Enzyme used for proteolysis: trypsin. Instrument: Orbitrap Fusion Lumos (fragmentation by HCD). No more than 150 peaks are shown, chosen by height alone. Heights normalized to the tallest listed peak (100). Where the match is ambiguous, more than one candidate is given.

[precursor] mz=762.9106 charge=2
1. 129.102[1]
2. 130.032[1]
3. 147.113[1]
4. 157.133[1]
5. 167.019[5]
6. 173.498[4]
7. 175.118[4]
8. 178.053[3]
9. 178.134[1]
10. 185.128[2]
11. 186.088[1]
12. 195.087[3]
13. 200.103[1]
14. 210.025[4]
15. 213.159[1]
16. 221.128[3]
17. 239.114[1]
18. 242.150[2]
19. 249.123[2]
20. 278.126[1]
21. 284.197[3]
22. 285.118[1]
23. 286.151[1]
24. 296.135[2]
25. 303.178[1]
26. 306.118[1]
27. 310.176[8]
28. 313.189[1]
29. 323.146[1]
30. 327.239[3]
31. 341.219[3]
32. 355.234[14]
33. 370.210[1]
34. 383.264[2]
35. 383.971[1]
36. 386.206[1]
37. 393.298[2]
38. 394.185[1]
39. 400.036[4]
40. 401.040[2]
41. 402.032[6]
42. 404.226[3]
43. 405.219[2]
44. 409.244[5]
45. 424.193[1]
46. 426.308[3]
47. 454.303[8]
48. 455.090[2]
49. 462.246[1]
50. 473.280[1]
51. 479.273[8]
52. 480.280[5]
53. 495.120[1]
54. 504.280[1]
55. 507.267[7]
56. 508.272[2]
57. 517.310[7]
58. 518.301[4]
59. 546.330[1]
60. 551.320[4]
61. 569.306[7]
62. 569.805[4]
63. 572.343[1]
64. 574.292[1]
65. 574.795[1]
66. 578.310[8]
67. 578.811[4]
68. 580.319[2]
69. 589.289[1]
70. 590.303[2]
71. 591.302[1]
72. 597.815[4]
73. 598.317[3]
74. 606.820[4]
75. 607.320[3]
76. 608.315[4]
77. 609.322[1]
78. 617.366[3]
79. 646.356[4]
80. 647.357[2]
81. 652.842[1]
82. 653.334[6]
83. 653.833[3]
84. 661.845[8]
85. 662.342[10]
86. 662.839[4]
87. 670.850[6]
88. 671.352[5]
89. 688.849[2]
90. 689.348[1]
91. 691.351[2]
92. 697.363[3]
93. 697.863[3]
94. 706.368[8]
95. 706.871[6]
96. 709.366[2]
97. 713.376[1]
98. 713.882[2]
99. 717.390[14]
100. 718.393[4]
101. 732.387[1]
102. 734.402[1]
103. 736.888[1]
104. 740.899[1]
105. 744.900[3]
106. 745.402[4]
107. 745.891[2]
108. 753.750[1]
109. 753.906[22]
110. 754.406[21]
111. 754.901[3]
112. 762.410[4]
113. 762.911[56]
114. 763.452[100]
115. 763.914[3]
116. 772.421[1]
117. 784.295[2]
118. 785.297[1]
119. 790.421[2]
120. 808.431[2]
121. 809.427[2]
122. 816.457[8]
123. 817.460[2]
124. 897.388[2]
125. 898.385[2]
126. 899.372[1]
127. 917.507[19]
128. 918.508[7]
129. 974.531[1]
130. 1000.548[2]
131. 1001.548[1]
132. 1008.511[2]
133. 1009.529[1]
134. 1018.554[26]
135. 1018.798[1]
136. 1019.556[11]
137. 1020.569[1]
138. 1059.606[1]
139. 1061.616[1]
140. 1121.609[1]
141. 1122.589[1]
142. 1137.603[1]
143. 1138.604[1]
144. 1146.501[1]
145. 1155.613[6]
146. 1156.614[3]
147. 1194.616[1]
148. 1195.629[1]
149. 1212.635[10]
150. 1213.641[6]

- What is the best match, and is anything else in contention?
  LAQGHTTVAELTQR
Confidence: 99%

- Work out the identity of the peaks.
  762.911: parent++; 1018.554: y9; 753.906: parent-H2O++; 754.406: parent-H2O++ iso1; 917.507: y8; 717.390: y6; 1019.556: y9 iso1; 662.342: y12-NH3++; 1212.635: y11; 816.457: y7; 578.310: y10++; 706.368: y13++; 661.845: y12-H2O++; 479.273: a5; 569.306: y10-H2O++; 918.508: y8 iso1; 507.267: b5; 517.310: y4; 670.850: y12++; 1213.641: y11 iso1; 1155.613: y10; 706.871: y13++ iso1; 671.352: y12++ iso1; 480.280: a5 iso1; 597.815: y11-H2O++; 578.811: y10++ iso1; 606.820: y11++; 608.315: b6; 569.805: y10-H2O++ iso1; 646.356: y5; 718.393: y6 iso1; 175.118: y1; 662.839: y12-NH3++ iso1; 607.320: y11++ iso1; 697.863: y13-H2O++ iso1; 1156.614: y10 iso1; 697.363: y13-H2O++; 754.901: parent-H2O++ iso2; 404.226: y3; 195.087: int GH; 598.317: y11-H2O++ iso1; 817.460: y7 iso1; 790.421: b8-H2O; 691.351: b7-H2O; 1008.511: b10; 808.431: b8; 185.128: b2; 508.272: b5 iso1; 1000.548: y9-H2O; 809.427: b8 iso1; 590.303: b6-H2O; 647.357: y5 iso1; 296.135: int GHT; 580.319: a6; 709.366: b7; 303.178: y2; 323.146: int QGH; 200.103: int AQ; 157.133: a2; 313.189: b3; 370.210: b4; 286.151: y2-NH3; 239.114: int HT; 609.322: b6 iso1; 1195.629: y11-H2O iso1; 278.126: int GHT-H2O; 1194.616: y11-H2O; 394.185: int AQGH; 1001.548: y9-H2O iso1; 591.302: b6-H2O iso1; 424.193: int QGHT; 186.088: int QG; 1138.604: y10-H2O iso1; 1137.603: y10-H2O

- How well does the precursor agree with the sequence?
  Error in ppm: +0.7 (calculated m/z 762.9101).

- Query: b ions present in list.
  b2, b3, b4, b5, b6, b7, b8 and b10.

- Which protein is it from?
  Plectin (Plec, Q9QXS1), residues 2816 to 2829.